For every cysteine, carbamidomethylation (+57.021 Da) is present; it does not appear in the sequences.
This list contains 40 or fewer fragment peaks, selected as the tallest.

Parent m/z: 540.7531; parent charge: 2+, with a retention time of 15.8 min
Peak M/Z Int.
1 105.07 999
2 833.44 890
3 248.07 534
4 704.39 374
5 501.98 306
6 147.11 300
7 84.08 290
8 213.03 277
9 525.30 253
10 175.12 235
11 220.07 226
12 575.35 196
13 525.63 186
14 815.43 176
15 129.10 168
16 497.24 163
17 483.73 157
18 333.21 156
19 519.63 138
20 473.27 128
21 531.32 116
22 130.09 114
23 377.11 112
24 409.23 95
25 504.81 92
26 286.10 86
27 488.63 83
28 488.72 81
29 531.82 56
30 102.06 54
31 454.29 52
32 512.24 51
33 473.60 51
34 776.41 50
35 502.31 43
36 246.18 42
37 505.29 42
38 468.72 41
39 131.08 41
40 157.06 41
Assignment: SCEEK[GG]SVK - very high
Calculated mass: 1079.4917 Da
Precursor error: -0.1 ppm
Backbone bonds with an ion: 7 of 7
Taxon: Mus musculus
Annotated peaks: Imm-K-NH3 (84.08); Imm-E (102.06); y1-H2O (129.10); y1-NH3 (130.09); y1 (147.11); a2 (220.07); y2 (246.18); b2 (248.07); y3 (333.21); b3 (377.11); y7-NH3 2+ (488.72); y7 2+ (497.24); y4 (575.35); y5 (704.39); y6-H2O (815.43); y6 (833.44)

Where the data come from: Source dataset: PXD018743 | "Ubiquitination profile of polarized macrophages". organism=Mus musculus. The study profiles protein ubiquitination in mouse macrophages polarized by different stimuli. Macrophages treated with PBS (control), LPS (pro-inflammatory) or IL-4 (alternative stimulation) were subjected to ubiquitin-remnant (K-ε-GG) peptide enrichment and label-free LC-MS/MS, one run per condition. Sample conditions: material: macrophages; treatment: vehicle (PBS); extract: K-ε-GG ubiquitin remnant peptide enrichment. Proteins were proteolysed with trypsin. Instrument = Q Exactive; fragmentation = HCD.